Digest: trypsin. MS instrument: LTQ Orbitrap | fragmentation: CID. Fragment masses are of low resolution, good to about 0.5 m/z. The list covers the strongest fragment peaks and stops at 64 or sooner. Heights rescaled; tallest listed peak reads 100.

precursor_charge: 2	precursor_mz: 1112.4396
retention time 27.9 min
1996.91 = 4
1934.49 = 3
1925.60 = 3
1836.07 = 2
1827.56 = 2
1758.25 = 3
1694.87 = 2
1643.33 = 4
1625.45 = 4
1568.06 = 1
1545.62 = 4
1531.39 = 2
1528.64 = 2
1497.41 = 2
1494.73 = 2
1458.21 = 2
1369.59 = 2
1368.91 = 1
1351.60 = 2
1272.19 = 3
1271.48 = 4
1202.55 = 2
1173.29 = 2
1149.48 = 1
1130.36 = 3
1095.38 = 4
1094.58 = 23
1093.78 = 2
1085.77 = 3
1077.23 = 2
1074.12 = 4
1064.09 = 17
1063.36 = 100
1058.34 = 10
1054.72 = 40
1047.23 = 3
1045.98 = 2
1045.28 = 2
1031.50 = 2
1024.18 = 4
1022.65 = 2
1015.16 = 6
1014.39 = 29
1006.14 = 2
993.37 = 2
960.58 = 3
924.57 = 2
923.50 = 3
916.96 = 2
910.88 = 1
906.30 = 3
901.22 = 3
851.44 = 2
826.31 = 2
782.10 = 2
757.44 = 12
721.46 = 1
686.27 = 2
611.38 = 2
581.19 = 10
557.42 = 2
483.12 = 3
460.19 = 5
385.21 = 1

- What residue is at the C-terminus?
  It is arginine (R).

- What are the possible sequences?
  {"RAAS(ph)DGQYENQS(ph)PEATSPR": "95%"}

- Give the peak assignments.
  y4 = 460.19; y7 = 757.44; y16 = 1925.60; y17 = 1996.91; b5 = 581.19; b9 = 1058.34; y8-H3PO4 = 826.31; y8-H2O = 906.30; y14-H3PO4 = 1545.62; y14-H2O = 1625.45; y16-H3PO4 = 1827.56; b5-H3PO4 = 483.12; b9-H3PO4 = 960.58; b11-H3PO4 = 1202.55; b12-H3PO4 = 1369.59; b17-H2O = 1934.49; a8 = 901.22; prec-H3PO4^2 = 1063.36

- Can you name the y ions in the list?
  y4, y7, y16 and y17.

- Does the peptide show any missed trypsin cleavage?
  1 left uncut: after R1.

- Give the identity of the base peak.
  m/z 1063.36 is assigned as prec-H3PO4^2, that is, the whole peptide after loss of phosphoric acid.

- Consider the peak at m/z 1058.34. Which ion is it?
  m/z 1058.34 is b9: the first 9 residues (RAASDGQYE), charge 1+.